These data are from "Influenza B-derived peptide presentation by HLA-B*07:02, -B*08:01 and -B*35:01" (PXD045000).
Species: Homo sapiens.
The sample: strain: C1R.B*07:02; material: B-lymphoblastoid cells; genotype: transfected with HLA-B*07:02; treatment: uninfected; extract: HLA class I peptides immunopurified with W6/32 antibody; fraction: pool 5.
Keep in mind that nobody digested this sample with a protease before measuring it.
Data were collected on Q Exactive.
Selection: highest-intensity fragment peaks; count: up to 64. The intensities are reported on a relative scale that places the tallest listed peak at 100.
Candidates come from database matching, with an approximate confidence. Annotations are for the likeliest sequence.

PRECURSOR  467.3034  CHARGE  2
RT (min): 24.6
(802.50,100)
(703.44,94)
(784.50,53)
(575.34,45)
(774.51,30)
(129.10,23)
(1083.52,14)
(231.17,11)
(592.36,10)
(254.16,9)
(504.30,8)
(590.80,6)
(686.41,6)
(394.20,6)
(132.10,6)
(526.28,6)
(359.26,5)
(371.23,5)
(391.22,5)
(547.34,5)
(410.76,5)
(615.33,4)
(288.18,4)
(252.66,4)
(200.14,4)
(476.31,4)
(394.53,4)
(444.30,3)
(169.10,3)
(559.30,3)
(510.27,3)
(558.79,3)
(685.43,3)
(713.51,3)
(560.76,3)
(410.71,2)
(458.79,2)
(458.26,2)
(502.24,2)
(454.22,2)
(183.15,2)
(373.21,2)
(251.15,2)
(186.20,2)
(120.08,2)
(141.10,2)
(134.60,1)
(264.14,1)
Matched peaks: 802.50 [b7], 703.44 [b6], 784.50 [b7-H2O], 575.34 [b5], 774.51 [a7], 231.17 [y2], 254.16 [b2], 504.30 [b4], 686.41 [b6-NH3], 132.10 [y1], 359.26 [y3], 391.22 [b3], 547.34 [a5], 288.18 [b5++], 252.66 [b4++], 200.14 [int(AK)], 476.31 [a4], 685.43 [b6-H2O], 373.21 [b3-H2O], 251.15 [int(HL)]
Peptide: RPHLAKVL (prob. 99%)
Modified residues: none | Monoisotopic mass: 932.5920 Da | Error: +0.3 ppm | Explained intensity: 76% | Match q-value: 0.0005 | From protein: 28S rRNA (cytosine-C(5))-methyltransferase (NSUN5, Q96P11) | Location: 67-74 | Residues whose order the peaks leave open: R1-P2